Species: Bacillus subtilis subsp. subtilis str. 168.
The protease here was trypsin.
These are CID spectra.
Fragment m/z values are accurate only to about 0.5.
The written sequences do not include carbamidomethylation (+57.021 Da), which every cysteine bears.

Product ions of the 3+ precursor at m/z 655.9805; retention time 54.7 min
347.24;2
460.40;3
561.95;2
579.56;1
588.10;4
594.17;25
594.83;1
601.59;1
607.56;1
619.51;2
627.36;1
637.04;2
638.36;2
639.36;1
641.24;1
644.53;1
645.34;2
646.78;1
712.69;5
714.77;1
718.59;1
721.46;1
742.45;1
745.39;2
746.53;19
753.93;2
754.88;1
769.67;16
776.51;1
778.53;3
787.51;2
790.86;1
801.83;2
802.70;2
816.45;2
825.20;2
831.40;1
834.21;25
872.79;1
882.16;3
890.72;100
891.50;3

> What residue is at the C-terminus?
Arginine (R)

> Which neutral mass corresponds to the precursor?
M = (m/z − 1.00728) × 3 = 1964.920 Da.

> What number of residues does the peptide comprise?
A total of 16 residues.

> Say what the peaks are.
y4 460.40, y10^2 619.51, y11^2 712.69, y12^2 769.67, y13^2 834.21, y14^2 890.72, y14^3 594.17

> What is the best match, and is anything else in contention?
SVLENWDSWKNFLGDR 99%

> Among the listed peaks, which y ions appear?
y4, y10, y11, y12, y13 and y14.